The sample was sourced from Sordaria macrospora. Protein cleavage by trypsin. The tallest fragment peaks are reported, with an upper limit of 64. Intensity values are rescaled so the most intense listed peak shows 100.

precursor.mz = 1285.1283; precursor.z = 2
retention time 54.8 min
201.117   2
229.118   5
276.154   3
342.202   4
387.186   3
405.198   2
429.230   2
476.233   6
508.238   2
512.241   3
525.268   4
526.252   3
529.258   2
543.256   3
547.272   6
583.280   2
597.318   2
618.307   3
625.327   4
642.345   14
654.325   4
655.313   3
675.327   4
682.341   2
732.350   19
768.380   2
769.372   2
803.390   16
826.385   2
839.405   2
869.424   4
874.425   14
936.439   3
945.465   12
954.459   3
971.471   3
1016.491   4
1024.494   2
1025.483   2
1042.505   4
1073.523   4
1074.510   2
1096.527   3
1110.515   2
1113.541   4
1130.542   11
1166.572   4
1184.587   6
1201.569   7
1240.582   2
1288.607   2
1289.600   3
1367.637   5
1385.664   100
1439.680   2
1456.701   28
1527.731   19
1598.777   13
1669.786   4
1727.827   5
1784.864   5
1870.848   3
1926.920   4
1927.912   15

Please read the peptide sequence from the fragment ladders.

The neutral mass of the precursor (m/z 1285.1283, 2+) is 2568.242 Da.

Beginning at water plus a proton (19.018), read the y ions from the C-terminus:
y2 276.154: +257.136 = a gap that may be A + W, or E + K, or R + T (this step gives no order)
y3 405.198: +129.044 = E
y4 476.233: +71.035 = A
y5 547.272: +71.039 = A
y6 618.307: +71.035 = A
y7 675.327: +57.020 = G
y8 732.350: +57.023 = G
y9 803.390: +71.040 = A
y10 874.425: +71.035 = A
y11 945.465: +71.040 = A
y12 1016.491: +71.026 = A
y13 1073.523: +57.032 = G
y14 1130.542: +57.019 = G
y15 1201.569: +71.027 = A
y16 1288.607: +87.038 = S
y17 1385.664: +97.057 = P
y18 1456.701: +71.037 = A
y19 1527.731: +71.030 = A
y20 1598.777: +71.046 = A
y ion 1927.912: +329.135 = a gap that this step does not resolve
Final y -> MH+: 641.34 = a gap that this step does not resolve

In the b series, reading runs from the N-terminus and begins at a proton (1.007):
b2 229.118: +228.111 = a gap that may be D + L/I, or E + V, or M + P (this step gives no order)
b3 342.202: +113.084 = L/I
b4 429.230: +87.028 = S
b6 642.345: +213.115 = a gap that may be G + R, or N + V (this step gives no order)
b ion 971.471: +329.126 = a gap that this step does not resolve
b ion 1042.505: +71.034 = A
b ion 1113.541: +71.036 = A
b ion 1184.587: +71.046 = A

Sequence with mass gaps: {228.111}LS{213.115}{329.126}AAAPSAGGAAAAGGAAAE{257.136}. Read L as L or I.

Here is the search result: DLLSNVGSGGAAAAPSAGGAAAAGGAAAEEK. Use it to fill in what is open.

The gap of 228.111 is DL, calculated 228.111.
The gap of 213.115 is NV, calculated 213.111.
The gap of 329.126 is GSGGA, calculated 329.134.
The gap of 257.136 is EK, calculated 257.138.
Whole peptide: calculated 2568.242 Da, measured 2568.242.

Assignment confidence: 0.99
Ions assigned: b2 = 229.118 | y2 = 276.154 | b3 = 342.202 | y3-H2O = 387.186 | y3 = 405.198 | b4 = 429.230 | y4 = 476.233 | b5-H2O = 525.268 | b5-NH3 = 526.252 | y5-H2O = 529.258 | y5 = 547.272 | y6 = 618.307 | b6-NH3 = 625.327 | b6 = 642.345 | y7 = 675.327 | b7-NH3 = 682.341 | y8 = 732.350 | b8-H2O = 768.380 | b8-NH3 = 769.372 | y9 = 803.390 | b9-NH3 = 826.385 | y10 = 874.425 | y11 = 945.465 | b11-NH3 = 954.459 | b11 = 971.471 | y12 = 1016.491 | b12-H2O = 1024.494 | b12-NH3 = 1025.483 | b12 = 1042.505 | y13 = 1073.523 | b13-NH3 = 1096.527 | b13 = 1113.541 | y14 = 1130.542 | b14-H2O = 1166.572 | b14 = 1184.587 | y15 = 1201.569 | y16 = 1288.607 | y16 M+1 = 1289.600 | y17-H2O = 1367.637 | y17 = 1385.664 | y18-NH3 = 1439.680 | y18 = 1456.701 | y19 = 1527.731 | y20 = 1598.777 | y21 = 1669.786 | y25 = 1927.912